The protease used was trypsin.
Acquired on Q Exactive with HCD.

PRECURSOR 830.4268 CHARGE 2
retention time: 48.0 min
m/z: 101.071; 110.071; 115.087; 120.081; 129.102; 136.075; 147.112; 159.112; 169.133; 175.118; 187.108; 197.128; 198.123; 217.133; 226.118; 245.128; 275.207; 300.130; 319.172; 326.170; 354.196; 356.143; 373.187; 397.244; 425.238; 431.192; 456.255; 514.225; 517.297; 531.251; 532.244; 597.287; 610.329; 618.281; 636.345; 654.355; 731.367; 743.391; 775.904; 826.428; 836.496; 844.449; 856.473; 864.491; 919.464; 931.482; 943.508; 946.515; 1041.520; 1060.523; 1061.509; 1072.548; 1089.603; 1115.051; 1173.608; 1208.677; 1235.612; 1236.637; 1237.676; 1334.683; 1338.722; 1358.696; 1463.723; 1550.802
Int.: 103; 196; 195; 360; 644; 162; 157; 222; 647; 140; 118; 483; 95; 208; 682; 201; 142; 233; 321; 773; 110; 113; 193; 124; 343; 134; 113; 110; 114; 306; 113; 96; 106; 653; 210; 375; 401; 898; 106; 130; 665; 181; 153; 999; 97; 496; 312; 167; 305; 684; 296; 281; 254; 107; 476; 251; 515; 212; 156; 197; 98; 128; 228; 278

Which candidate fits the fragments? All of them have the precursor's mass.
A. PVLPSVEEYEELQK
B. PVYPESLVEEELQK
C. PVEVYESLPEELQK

C, PVEVYESLPEELQK. Matched ions (b and y): 4 for A, 4 for B and 12 for C.

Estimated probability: 99%
Assigned peaks: 101.07 = imm. Q, 129.10 = y1-H2O, 136.08 = imm. Y, 147.11 = y1, 169.13 = a2, 197.13 = b2, 326.17 = b3, 356.14 = int. PEE, 397.24 = a4, 425.24 = b4, 517.30 = y4, 597.29 = int. PEELQ, 743.39 = y6, 856.47 = y7, 943.51 = y8, 1072.55 = y9, 1235.61 = y10, 1334.68 = y11, 1463.72 = y12